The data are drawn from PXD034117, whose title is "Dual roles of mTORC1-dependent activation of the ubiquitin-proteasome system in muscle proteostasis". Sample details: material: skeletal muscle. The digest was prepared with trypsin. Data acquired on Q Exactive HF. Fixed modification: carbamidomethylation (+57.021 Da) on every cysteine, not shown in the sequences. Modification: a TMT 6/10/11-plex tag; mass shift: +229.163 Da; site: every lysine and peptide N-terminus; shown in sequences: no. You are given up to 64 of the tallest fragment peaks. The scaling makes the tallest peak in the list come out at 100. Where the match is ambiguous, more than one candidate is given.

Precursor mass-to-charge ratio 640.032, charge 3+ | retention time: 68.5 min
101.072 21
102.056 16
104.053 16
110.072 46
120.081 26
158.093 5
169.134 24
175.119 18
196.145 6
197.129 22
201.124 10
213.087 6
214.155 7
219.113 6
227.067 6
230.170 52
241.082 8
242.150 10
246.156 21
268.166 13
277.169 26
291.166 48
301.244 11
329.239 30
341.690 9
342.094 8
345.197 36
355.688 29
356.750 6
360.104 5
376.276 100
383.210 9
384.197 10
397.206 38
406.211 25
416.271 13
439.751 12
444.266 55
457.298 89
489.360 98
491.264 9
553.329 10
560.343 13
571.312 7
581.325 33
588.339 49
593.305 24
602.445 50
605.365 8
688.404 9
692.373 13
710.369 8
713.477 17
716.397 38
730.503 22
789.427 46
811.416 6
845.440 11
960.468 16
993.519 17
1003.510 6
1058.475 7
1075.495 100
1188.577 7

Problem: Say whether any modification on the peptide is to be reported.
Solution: No modifications to list.

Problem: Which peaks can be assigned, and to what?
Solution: 376.276 is y1; 489.360 is y2; 602.445 is y3; 730.503 is y4; 329.239 is b1; 457.298 is b2; 588.339 is b3; 716.397 is b4; 845.440 is b5; 960.468 is b6; 1075.495 is b7; 1188.577 is b8; 713.477 is y4-NH3; 571.312 is b3-NH3; 1058.475 is b7-NH3; 301.244 is a1; 560.343 is a3; 688.404 is a4; 214.155 is internal IQ-CO; 242.150 is internal IQ; 342.094 is internal EDD-H2O; 360.104 is internal EDD; 101.072 is Imm-Q; 102.056 is Imm-E; 104.053 is Imm-M; 230.170 is tag ion

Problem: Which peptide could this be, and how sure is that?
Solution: VQMQEDDIQLLK
Confidence: near certain

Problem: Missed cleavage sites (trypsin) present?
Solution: Count: 0.

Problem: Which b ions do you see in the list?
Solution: b1, b2, b3, b4, b5, b6, b7 and b8.

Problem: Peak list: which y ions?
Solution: y1, y2, y3 and y4.

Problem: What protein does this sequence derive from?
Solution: Echinoderm microtubule-associated protein-like 1 (Eml1, Q05BC3), residues 45 to 56.